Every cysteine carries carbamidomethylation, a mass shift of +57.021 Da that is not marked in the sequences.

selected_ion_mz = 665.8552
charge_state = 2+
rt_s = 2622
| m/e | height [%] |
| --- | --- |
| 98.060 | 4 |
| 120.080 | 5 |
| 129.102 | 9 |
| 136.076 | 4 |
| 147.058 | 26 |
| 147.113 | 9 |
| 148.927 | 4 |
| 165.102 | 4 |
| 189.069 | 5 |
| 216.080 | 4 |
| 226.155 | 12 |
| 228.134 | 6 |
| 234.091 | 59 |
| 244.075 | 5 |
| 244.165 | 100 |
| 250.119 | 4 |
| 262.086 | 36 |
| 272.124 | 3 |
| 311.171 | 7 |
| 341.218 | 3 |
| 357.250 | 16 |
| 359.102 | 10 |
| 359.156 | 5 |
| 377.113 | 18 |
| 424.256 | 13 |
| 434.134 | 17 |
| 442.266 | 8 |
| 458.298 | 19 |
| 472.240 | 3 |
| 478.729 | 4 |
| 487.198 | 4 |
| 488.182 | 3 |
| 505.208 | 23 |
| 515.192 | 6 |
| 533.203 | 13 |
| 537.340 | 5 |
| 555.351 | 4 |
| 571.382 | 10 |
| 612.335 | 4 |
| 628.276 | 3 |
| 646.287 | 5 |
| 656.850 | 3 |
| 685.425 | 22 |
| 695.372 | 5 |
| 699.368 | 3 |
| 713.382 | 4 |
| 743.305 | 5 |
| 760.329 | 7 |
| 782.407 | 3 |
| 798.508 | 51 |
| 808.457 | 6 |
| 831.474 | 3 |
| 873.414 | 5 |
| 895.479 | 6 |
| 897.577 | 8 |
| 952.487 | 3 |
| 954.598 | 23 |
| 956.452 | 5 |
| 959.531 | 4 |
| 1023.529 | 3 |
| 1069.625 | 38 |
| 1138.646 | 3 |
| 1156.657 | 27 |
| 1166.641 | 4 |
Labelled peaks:
  147.113 y1
  244.165 y2
  357.250 y3
  458.298 y4
  571.382 y5
  685.425 y6
  798.508 y7
  897.577 y8
  954.598 y9
  1069.625 y10
  1156.657 y11
  262.086 b2
  377.113 b3
  434.134 b4
  533.203 b5
  646.287 b6
  760.329 b7
  873.414 b8
  129.102 y1-H2O
  226.155 y2-H2O
  1138.646 y11-H2O
  244.075 b2-H2O
  359.102 b3-H2O
  515.192 b5-H2O
  628.276 b6-H2O
  743.305 b7-NH3
  956.452 b9-H2O
  147.058 a1
  234.091 a2
  505.208 a5
  656.850 precursor-H2O++
  228.134 LN internal
  272.124 DGV internal
  341.218 LNI internal
  359.156 SDGV internal
  442.266 LNIT internal
Matches:
1. (+43.01)-MSDGVLNITLPK - 0.35
Precursor neutral mass: 1329.696 Da

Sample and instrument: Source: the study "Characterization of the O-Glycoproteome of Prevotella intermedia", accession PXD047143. The biological material was derived from Prevotella intermedia ATCC 25611 = DSM 20706. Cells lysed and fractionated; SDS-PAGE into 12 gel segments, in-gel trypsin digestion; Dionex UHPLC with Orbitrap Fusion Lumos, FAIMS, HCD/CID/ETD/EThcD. Recorded for this sample: strain: ATCC 25611. Protease for the digest: trypsin. MS/MS acquired on Orbitrap Fusion Lumos.